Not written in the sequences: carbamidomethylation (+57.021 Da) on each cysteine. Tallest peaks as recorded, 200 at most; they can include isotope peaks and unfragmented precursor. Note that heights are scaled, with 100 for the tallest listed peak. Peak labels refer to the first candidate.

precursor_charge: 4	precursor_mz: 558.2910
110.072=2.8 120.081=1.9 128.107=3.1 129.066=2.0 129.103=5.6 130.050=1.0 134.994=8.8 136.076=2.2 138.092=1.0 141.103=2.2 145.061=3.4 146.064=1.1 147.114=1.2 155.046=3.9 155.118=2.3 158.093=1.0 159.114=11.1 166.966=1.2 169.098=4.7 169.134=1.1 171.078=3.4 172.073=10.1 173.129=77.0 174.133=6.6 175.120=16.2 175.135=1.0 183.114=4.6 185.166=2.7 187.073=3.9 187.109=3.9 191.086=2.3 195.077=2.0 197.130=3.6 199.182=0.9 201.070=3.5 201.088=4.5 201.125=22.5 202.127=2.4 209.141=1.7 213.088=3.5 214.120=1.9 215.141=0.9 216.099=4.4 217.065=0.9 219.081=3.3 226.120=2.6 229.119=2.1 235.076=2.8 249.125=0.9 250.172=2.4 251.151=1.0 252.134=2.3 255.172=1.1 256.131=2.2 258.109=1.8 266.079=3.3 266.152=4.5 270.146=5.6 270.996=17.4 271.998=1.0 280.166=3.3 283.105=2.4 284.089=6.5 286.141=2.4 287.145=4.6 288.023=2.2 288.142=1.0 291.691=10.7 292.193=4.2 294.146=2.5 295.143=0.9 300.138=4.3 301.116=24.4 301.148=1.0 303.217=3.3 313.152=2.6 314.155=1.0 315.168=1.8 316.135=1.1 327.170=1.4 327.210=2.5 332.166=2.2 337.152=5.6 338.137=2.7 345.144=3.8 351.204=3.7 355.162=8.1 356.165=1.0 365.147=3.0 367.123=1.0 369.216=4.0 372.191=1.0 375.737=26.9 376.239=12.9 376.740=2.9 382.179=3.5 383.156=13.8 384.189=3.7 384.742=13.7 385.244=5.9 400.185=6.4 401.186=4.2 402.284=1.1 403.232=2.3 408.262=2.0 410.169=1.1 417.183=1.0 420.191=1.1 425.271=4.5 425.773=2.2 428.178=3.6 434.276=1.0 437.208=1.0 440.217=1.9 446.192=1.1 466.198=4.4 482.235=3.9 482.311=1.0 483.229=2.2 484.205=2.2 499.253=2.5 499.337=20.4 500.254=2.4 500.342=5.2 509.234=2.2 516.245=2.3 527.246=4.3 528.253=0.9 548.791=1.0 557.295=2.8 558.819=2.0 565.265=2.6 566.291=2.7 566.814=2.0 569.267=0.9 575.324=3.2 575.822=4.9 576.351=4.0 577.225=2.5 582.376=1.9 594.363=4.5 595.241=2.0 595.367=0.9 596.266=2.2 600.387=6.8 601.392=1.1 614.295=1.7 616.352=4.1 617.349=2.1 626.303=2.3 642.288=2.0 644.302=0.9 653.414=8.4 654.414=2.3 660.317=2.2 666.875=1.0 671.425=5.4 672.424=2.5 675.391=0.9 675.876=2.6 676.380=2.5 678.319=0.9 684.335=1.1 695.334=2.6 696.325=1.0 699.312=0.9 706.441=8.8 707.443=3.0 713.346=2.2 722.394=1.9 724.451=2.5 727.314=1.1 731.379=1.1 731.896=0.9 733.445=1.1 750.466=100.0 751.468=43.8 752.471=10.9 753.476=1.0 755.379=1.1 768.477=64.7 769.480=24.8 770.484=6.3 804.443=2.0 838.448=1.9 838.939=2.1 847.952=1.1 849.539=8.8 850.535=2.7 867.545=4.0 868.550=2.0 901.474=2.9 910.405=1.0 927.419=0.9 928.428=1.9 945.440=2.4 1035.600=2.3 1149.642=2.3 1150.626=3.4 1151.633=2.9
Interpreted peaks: y1 at 175.120 | y2 at 303.217 | y3 at 402.284 | y4 at 499.337 | y4 2+ at 250.172 | y5 at 600.387 | y6 at 671.425 | y7 at 768.477 | y7 2+ at 384.742 | y8 at 867.545 | y8 2+ at 434.276 | b2 at 201.125 | b3 at 332.166 | y1-NH3 at 158.093 | y4-NH3 at 482.311 | y5-H2O at 582.376 | y5-H2O 2+ at 291.691 | y6-H2O at 653.414 | y6-H2O 2+ at 327.210 | y7-H2O at 750.466 | y7-H2O 2+ at 375.737 | y8-H2O at 849.539 | y8-H2O 2+ at 425.271 | y10-H2O at 1035.600 | y11-H2O at 1150.626 | y11-H2O 2+ at 575.822 | y13-H2O 2+ at 675.876 | y17-H2O 2+ at 847.952 | b2-H2O at 183.114 | b10-H2O at 945.440 | a2 at 173.129 | internal GA at 129.066 | internal PA-CO at 141.103 | internal SG at 145.061 | internal SV-CO at 159.114 | internal PA at 169.098 | internal VP-CO at 169.134 | internal GE at 187.073 | internal SV at 187.109 | internal MS-CO at 191.086 | internal VP at 197.130 | internal MS-H2O at 201.070 | internal AE at 201.088 | internal SGA at 216.099 | internal MS at 219.081 | internal EV at 229.119 | internal PAT-H2O at 252.134 | internal GAE at 258.109 | internal PAT at 270.146 | internal GEV at 286.141 | internal VSGA at 315.168 | internal SGAE at 345.144 | internal VPAT at 369.216 | internal PATPVK at 594.363 | a2 M+1 at 174.133 | a2 M+2 at 175.135 | b2 M+1 at 202.127 | y5-H2O 2+ M+1 at 292.193 | y7-H2O 2+ M+1 at 376.239 | y7-H2O 2+ M+2 at 376.740 | y7 2+ M+1 at 385.244 | y8-H2O 2+ M+1 at 425.773 | y4 M+1 at 500.342 | internal PATPVK M+1 at 595.367 | y5 M+1 at 601.392 | y6-H2O M+1 at 654.414 | y6 M+1 at 672.424 | y13-H2O 2+ M+1 at 676.380 | y7-H2O M+1 at 751.468 | y7-H2O M+2 at 752.471 | y7-H2O M+3 at 753.476 | y7 M+1 at 769.480 | y7 M+2 at 770.484 | y8-H2O M+1 at 850.535 | y8 M+1 at 868.550 | y11-H2O M+1 at 1151.633
Top hit: SLMSVSGAETVN(deam)GEVPATPVKR [fairly high, 85%]
Modified residues: deamidation on N12
Formula: C94H160N26O34S
Theoretical neutral mass: 2229.1311 Da
Precursor mass error: +1.7 ppm
Intensity explained: 65%
Cleavages seen: 10 of 21
From protein: RELT-like protein 1 (RELL1, Q8IUW5)
Neutral mass: 2229.135 Da
Residues the ladder does not order: S1-L2, S4-E14

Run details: Sample from Homo sapiens. Digestion of the proteins employed trypsin. Precursors were fragmented using HCD.